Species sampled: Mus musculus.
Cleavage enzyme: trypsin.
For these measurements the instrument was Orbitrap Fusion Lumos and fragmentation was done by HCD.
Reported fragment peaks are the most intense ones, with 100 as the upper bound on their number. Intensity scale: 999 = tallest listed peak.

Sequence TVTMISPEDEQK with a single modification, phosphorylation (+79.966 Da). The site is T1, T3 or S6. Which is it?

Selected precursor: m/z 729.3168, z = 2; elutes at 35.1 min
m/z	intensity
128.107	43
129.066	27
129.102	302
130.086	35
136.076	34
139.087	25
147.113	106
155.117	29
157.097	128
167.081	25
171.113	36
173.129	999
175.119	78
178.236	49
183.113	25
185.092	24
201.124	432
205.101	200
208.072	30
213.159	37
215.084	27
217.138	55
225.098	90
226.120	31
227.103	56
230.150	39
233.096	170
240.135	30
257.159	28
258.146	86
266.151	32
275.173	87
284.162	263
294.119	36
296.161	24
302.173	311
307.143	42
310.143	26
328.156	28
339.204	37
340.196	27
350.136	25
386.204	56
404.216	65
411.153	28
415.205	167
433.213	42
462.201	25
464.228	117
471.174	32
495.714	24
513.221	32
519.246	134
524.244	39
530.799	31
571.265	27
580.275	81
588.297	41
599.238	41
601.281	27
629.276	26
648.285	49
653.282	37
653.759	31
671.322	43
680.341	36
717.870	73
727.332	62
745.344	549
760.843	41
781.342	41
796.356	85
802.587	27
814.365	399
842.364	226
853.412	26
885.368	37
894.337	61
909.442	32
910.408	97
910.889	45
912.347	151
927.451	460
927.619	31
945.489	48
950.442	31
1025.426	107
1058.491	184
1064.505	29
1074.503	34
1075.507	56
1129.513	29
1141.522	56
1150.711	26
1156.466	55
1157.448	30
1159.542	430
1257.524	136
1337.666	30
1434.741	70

The site is S6, and the peptide is written TVTMIS(+79.97)PEDEQK. The signal assigned to b3 at 302.173, y7 at 912.347 and y8 at 1025.426 is compatible with S6 and not with T3. A fit to b2 at 201.124, b3 at 302.173 and y7 at 912.347 is obtained with S6 and not with T1.

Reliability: 99%
Annotated peaks:
y1-H2O: 129.102
y1-NH3: 130.086
y1: 147.113
a2: 173.129
b2-H2O: 183.113
b2: 201.124
internal TM-CO: 205.101
internal TM-H2O: 215.084
internal PE: 227.103
internal TM: 233.096
y2-NH3: 258.146
y2: 275.173
b3-H2O: 284.162
b3: 302.173
y3-H2O: 386.204
y3: 404.216
b4-H2O: 415.205
b4: 433.213
y8-H3PO4 2+: 464.228
internal PEDE: 471.174
y8 2+: 513.221
y4: 519.246
y10-H3PO4 2+: 580.275
internal PEDEQ: 599.238
y5: 648.285
p-H3PO4 2+: 680.341
y6-H2O: 727.332
y6: 745.344
y7-H3PO4: 814.365
y7-H2O: 894.337
y7: 912.347
y8-H3PO4: 927.451
y8: 1025.426
y9-H3PO4: 1058.491
y9: 1156.466
y10-H3PO4: 1159.542
y10: 1257.524